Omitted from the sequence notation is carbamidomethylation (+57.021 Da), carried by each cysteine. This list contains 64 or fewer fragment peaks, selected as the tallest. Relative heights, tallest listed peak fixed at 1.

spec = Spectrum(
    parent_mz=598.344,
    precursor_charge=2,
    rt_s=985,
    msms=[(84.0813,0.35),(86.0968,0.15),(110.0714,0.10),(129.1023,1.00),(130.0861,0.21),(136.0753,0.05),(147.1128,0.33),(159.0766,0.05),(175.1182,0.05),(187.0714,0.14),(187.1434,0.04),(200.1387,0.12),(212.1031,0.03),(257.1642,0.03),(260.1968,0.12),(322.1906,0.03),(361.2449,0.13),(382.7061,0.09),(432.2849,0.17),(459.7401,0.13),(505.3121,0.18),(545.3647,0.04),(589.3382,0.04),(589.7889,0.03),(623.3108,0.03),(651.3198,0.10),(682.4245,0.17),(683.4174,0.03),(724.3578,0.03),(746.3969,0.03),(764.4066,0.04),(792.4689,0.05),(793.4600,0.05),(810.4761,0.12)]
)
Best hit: ADAKQHIATLK
Confidence in the match: confident, 99%
Other candidates: none close
Chemical formula: C52H90N16O16
Monoisotopic mass: 1194.6721 Da
Matched intensity: 92%
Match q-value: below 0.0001
From protein: Sushi domain-containing protein (DPMN_100300, A0A9D4LH93)
Protein positions: 92-102
Precursor neutral mass: 1194.673 Da
Order not shown by the fragments: A1-D2, A3-K4
Peak annotations: 84.0813 = immonium K-17, 86.0968 = immonium L/I, 110.0714 = immonium H, 129.1023 = y1-18, 130.0861 = y1-17, 147.1128 = y1, 159.0766 = a2, 187.0714 = b2, 200.1387 = internal AK, 260.1968 = y2, 361.2449 = y3, 382.7061 = b7^2, 432.2849 = y4, 459.7401 = b9-18^2, 505.3121 = y9^2, 545.3647 = y5, 589.3382 = parent-18^2, 651.3198 = b6, 682.4245 = y6, 746.3969 = b7-18, 764.4066 = b7, 792.4689 = y7-18, 793.4600 = y7-17, 810.4761 = y7

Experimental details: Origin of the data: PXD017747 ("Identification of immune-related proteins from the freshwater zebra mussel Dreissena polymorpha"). Sampled organism(s): Dreissena polymorpha. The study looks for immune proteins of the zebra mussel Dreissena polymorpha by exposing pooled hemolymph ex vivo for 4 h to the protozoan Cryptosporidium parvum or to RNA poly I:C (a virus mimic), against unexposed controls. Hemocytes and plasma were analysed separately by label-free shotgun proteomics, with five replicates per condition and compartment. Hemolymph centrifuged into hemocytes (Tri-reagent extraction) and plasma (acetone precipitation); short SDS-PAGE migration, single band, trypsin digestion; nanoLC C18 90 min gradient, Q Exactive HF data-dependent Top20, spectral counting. The proteins had been digested by trypsin. Instrument | Q Exactive HF.